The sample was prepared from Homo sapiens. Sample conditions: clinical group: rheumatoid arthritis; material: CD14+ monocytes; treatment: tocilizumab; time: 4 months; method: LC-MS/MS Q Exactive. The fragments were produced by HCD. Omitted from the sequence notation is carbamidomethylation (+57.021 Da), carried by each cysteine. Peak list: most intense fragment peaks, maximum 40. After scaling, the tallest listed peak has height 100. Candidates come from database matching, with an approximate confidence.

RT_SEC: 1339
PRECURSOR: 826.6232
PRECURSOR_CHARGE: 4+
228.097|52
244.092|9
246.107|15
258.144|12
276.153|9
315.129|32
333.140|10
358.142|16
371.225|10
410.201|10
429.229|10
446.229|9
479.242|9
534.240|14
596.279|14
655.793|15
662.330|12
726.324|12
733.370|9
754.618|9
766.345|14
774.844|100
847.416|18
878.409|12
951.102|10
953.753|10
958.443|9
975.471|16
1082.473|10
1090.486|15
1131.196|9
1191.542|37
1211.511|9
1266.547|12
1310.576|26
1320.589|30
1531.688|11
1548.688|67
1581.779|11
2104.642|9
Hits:
1) SSASLVEVHKSEENEEPMETDQNAKEEEK [confident]
Molecular formula: C134H215N37O58S | Matched intensity: 78% | From protein: Heat shock 70 kDa protein 4 (HSPA4, P34932) | Position in protein: 493-521 | Observed mass: 3302.464 Da | Residues the ladder does not order: S1-A3, V6-E16, E28-K29
Identified fragments:
| m/z | ion |
|---|---|
| 228.097 | b3-18 |
| 244.092 | internal EN |
| 246.107 | b3 |
| 258.144 | y2-18 |
| 276.153 | y2 |
| 315.129 | b4-18 |
| 333.140 | b4 |
| 358.142 | internal EPM |
| 446.229 | b5 |
| 479.242 | y8-18^2+ |
| 534.240 | y4 |
| 596.279 | y10^2+ |
| 662.330 | y5 |
| 726.324 | y12^2+ |
| 733.370 | y6 |
| 766.345 | y13-17^2+ |
| 774.844 | y13^2+ |
| 847.416 | y7 |
| 878.409 | b16^2+ |
| 958.443 | y8-17 |
| 975.471 | y8 |
| 1090.486 | y9 |
| 1191.542 | y10 |
| 1320.589 | y11 |
| 1531.688 | y13-17 |
| 1548.688 | y13 |